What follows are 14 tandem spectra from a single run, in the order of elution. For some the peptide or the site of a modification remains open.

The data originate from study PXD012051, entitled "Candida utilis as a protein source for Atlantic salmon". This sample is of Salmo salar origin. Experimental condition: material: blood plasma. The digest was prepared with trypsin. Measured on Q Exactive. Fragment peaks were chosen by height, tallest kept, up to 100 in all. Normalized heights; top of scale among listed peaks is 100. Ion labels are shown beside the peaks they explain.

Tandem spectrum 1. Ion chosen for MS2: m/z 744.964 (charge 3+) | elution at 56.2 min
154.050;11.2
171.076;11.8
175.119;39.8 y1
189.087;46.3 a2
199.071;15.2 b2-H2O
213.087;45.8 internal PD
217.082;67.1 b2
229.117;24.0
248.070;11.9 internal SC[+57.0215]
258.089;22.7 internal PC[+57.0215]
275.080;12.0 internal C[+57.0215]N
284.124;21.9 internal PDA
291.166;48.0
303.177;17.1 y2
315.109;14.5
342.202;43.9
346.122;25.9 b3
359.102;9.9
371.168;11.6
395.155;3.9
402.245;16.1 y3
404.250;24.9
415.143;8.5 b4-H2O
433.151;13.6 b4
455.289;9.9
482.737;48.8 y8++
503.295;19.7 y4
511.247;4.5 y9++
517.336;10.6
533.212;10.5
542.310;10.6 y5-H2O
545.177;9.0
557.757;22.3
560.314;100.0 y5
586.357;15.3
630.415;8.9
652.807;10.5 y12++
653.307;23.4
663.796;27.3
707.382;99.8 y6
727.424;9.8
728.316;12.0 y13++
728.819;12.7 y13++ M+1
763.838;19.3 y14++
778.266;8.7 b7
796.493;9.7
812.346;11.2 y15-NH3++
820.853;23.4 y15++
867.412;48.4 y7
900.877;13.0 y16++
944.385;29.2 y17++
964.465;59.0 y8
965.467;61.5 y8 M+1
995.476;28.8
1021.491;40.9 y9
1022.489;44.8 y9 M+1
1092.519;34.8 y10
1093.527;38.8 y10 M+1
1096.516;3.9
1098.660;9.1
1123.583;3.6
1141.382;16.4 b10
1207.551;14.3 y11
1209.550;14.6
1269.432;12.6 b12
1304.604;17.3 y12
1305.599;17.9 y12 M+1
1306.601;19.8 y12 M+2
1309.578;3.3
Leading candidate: SEESC[+57.0215]NAEPDAGPC[+57.0215]FGTVQR and a sodium ion in place of a proton (+21.982 Da), position not fixed by the fragments
Reliability: 90%

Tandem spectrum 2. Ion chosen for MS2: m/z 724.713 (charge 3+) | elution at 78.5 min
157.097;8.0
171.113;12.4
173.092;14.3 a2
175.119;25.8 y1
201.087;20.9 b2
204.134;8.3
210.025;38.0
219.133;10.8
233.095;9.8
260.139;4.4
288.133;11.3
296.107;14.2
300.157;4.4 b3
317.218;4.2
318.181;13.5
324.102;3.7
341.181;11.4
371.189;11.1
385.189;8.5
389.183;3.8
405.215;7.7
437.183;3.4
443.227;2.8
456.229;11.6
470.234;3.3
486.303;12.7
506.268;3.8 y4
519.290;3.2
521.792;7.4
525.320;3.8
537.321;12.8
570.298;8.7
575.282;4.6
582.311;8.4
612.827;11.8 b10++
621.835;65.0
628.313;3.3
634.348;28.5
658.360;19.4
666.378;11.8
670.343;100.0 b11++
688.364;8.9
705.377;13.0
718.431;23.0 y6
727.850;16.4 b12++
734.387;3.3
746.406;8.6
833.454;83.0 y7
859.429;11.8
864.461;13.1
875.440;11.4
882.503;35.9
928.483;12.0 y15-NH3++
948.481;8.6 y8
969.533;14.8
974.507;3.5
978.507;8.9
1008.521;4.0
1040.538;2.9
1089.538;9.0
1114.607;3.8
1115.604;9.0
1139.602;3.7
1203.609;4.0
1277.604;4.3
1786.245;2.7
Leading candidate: AEVELC[+57.0215]RPLRN[+0.9840]DVLISMR
Reliability: 90%
Explained intensity: 36%
Stretches of unproven order: A1-E2, E4-R10, V13-L14, I15-M17

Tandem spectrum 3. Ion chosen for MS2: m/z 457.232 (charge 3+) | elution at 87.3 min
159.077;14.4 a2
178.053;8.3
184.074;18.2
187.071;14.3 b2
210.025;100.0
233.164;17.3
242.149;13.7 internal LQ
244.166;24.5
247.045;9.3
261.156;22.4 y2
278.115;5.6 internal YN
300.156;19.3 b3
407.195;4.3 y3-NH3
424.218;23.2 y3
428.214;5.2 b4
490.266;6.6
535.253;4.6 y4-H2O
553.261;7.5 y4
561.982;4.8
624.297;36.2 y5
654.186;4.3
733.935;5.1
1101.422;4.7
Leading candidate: DALQFAVAEYNK isolated at M+1
Reliability: 99%
Explained intensity: 46%
Stretches of unproven order: D1-A2, F5-V7, N11-K12

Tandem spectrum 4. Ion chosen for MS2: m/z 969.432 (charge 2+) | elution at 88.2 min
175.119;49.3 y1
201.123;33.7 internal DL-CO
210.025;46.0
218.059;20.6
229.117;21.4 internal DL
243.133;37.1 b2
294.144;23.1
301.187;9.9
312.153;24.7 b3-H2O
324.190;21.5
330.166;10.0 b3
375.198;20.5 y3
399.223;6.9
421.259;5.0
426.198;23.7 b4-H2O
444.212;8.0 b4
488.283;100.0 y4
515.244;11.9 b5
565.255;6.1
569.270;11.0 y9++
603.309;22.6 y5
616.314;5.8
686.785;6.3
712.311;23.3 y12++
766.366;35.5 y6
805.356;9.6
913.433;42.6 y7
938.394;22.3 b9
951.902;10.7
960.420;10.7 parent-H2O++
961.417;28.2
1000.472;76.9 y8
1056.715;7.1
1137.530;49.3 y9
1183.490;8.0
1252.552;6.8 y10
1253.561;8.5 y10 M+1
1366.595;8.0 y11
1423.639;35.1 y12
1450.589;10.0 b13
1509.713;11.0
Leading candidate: [+27.9949]-LTSNAGNDHSFYDLAER
Reliability: 85%
Explained intensity: 76%
Stretches of unproven order: L1-T2, A15-E16

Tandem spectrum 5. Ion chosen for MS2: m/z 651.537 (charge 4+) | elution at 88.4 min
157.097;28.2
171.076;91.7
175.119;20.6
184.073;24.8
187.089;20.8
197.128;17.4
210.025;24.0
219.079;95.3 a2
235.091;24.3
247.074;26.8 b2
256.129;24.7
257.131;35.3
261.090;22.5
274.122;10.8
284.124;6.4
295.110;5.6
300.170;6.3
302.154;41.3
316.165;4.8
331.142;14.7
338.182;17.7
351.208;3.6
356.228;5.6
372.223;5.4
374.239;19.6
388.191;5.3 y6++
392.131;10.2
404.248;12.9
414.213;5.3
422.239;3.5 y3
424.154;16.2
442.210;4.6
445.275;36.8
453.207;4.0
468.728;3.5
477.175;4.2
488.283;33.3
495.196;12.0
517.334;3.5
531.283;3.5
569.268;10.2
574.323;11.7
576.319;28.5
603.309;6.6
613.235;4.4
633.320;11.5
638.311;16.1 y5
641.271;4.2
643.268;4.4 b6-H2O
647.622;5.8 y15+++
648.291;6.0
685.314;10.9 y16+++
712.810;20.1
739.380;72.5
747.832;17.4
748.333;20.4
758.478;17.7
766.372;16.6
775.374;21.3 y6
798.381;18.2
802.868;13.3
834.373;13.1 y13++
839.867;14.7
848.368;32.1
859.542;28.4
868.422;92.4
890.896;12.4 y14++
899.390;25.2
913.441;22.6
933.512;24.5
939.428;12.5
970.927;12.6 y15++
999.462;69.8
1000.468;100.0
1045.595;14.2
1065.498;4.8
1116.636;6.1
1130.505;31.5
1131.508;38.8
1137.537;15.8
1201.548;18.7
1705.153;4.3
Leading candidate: DMETALC[+57.0215]LSHDFFC[+57.0215]VHSEM[+15.9949]KK isolated at M+2
Reliability: 75%

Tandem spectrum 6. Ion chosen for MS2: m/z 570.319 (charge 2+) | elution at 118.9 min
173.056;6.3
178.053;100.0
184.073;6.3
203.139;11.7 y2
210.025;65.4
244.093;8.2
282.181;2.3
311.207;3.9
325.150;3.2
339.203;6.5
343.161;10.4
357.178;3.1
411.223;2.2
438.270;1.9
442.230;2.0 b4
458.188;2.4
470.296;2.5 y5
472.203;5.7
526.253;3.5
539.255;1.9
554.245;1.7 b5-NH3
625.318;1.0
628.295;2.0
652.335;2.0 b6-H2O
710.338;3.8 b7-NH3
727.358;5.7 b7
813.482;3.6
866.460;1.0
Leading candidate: VDINEVGPLAL
Reliability: 90%
Explained intensity: 11%
Stretches of unproven order: V1-N4, E5-V6, P8-L9, A10-L11

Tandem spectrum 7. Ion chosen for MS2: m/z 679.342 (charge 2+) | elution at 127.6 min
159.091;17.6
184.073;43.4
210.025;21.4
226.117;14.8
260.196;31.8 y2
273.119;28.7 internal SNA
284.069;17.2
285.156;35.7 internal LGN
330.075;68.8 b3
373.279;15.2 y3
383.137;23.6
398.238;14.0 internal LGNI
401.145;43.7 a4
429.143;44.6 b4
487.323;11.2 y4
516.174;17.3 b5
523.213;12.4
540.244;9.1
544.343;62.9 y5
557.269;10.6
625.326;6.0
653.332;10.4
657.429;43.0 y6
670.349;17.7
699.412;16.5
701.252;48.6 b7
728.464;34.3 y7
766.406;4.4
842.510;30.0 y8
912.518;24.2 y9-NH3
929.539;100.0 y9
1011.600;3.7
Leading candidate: C[+39.9949]DAVSNALGNILK
Reliability: 70%

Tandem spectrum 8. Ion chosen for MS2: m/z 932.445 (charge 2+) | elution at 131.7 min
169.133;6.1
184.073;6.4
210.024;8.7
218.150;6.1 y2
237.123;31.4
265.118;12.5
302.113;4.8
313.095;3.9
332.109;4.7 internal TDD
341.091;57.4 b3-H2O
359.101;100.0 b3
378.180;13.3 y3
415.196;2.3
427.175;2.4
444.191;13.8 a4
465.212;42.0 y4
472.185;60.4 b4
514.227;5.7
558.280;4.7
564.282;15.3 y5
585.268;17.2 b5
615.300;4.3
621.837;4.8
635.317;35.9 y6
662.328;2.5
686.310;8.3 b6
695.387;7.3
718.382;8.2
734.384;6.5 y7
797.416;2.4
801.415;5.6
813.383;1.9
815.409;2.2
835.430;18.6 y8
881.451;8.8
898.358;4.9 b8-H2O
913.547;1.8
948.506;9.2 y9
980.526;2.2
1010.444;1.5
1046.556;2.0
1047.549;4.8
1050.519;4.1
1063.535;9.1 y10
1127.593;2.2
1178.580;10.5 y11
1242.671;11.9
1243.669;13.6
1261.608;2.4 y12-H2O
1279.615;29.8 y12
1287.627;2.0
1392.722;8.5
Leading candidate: C[+57.0215]SQ[-17.0265]LLTDDITVAVSC[+57.0215]AK
Reliability: 75%

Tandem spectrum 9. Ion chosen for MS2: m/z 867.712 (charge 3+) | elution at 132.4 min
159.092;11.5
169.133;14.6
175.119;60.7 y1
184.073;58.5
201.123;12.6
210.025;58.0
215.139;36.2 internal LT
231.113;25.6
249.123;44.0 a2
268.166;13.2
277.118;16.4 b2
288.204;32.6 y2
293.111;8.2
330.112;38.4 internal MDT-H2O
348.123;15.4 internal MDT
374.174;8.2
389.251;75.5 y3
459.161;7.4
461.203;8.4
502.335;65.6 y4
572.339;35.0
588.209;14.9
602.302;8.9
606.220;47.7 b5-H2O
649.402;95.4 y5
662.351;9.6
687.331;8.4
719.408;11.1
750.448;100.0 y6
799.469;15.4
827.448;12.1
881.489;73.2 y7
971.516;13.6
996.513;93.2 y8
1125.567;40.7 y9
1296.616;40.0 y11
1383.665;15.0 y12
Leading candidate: EFMDTM[+15.9949]LGDC[+57.0215]SGNEDMTFLTLR isolated at M+2
Reliability: 80%
Not ruled out: EFM[+15.9949]DTMLGDC[+57.0215]SGNEDMTFLTLR isolated at M+2, 10%
The fragments leave the site open.

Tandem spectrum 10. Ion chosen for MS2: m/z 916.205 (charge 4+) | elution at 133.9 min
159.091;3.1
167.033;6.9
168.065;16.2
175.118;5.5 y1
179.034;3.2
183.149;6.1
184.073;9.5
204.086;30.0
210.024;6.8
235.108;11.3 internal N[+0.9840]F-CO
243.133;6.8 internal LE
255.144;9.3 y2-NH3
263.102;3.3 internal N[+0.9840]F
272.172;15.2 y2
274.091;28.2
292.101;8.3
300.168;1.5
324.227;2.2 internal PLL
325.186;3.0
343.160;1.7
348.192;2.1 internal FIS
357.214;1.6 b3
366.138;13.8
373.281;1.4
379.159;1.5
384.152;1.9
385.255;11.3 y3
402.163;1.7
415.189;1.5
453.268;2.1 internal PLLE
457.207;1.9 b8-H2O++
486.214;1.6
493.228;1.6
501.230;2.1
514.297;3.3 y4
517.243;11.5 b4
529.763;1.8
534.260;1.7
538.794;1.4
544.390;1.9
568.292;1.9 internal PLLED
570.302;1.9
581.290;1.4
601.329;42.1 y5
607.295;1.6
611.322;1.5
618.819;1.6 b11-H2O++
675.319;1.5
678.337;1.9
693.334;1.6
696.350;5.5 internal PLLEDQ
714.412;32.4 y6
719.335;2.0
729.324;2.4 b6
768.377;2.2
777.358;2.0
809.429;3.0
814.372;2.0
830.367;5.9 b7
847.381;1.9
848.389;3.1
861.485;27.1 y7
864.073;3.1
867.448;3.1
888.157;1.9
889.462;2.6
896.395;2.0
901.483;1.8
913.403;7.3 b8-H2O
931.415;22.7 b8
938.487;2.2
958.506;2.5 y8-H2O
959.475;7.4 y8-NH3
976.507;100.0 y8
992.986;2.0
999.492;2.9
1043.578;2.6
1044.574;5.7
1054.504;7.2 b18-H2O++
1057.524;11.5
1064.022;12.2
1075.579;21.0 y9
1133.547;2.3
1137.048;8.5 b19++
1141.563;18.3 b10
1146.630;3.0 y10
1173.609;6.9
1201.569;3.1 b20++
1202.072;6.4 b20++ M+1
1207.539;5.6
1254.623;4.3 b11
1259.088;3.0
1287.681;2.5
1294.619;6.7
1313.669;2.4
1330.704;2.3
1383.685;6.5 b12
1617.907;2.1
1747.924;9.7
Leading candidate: KDLC[+57.0215]PDTTPLLEDQIEKEFENAVN[+0.9840]FISEIPR
Reliability: 99%
Explained intensity: 60%
Stretches of unproven order: K1-L3, P5-D6, P9-L10, D13-F19

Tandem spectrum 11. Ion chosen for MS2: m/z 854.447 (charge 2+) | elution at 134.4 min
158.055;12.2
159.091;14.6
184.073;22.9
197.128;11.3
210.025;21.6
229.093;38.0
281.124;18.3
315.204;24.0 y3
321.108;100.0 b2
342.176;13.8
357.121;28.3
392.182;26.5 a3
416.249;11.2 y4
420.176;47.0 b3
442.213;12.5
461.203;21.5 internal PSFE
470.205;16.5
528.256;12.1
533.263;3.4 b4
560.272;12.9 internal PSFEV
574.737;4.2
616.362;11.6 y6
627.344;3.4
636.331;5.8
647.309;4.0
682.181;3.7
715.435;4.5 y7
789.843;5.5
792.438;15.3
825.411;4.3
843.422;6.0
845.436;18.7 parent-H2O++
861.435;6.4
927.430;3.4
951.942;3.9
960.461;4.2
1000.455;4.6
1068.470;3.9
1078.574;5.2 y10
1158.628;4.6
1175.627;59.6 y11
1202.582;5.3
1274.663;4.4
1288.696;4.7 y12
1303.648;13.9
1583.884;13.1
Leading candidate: [+27.9949]-EYVLPSFEVSLTPAK
Reliability: 90%
Explained intensity: 51%
Stretches of unproven order: E1-Y2, S6-E8, S10-L11, P13-K15

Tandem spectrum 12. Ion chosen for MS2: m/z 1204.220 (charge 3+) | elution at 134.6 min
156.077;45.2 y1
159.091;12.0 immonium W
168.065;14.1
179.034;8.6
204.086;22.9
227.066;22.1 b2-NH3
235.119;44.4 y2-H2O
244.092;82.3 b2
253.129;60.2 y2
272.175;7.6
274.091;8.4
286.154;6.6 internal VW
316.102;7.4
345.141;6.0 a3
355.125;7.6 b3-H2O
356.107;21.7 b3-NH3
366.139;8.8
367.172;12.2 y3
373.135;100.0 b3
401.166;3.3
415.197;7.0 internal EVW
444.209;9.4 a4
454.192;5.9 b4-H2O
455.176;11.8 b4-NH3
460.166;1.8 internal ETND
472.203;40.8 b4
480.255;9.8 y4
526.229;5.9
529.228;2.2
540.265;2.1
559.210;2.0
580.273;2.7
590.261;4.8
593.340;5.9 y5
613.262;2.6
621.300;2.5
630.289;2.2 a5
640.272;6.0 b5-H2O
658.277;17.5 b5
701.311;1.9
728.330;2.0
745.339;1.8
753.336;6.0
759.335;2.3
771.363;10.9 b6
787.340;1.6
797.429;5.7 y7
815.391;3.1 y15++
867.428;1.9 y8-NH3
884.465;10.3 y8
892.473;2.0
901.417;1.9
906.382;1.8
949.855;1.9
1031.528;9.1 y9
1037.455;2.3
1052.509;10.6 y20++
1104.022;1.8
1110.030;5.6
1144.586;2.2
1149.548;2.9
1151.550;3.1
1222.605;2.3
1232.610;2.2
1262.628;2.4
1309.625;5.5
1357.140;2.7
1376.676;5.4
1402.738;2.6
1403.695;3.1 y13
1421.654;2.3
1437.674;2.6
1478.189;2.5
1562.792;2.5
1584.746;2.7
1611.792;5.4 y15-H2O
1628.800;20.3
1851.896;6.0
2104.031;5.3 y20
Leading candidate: DQEVWLETNDYNGMTGKPEGN[+0.9840]SLFSGFLLNPH
Reliability: 80%

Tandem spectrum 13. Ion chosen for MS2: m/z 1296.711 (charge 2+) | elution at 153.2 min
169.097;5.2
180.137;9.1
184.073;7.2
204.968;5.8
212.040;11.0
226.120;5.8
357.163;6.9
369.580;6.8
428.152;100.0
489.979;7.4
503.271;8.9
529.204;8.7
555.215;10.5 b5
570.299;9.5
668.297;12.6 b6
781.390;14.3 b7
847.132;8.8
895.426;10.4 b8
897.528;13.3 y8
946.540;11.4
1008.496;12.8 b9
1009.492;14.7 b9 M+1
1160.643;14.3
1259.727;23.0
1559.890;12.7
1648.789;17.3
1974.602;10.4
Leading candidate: NTDSHLINLPFLESLPAILENIK isolated at M+1
Reliability: 90%
Explained intensity: 23%
Stretches of unproven order: N1-H5, P10-L15, P16-K23

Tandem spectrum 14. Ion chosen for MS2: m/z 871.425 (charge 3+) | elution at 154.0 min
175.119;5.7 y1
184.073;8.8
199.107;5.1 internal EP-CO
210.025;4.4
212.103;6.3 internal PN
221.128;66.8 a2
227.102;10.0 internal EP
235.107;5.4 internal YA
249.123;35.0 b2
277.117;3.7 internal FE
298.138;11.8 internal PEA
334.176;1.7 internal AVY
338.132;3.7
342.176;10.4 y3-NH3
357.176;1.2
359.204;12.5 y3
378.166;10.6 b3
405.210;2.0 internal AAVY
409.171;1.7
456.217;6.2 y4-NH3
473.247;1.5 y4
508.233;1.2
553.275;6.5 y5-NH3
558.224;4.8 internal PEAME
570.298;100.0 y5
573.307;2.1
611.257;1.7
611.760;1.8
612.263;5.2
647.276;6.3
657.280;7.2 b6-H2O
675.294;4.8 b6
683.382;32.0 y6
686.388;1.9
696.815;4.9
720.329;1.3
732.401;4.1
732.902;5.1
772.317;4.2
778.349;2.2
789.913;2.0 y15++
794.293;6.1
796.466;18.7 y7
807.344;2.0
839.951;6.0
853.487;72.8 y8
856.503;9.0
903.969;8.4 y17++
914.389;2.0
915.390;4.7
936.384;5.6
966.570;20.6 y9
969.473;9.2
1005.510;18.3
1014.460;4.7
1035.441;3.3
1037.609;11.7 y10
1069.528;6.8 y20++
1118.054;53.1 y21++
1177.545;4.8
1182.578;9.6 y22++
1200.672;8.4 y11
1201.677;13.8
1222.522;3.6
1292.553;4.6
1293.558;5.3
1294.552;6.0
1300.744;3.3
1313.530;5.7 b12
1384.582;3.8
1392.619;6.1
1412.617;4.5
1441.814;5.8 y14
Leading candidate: TFEPEAMEVDAAVYALGLLPNPSR with a sodium ion in place of a proton (+21.982 Da); the site is not settled
Reliability: 90%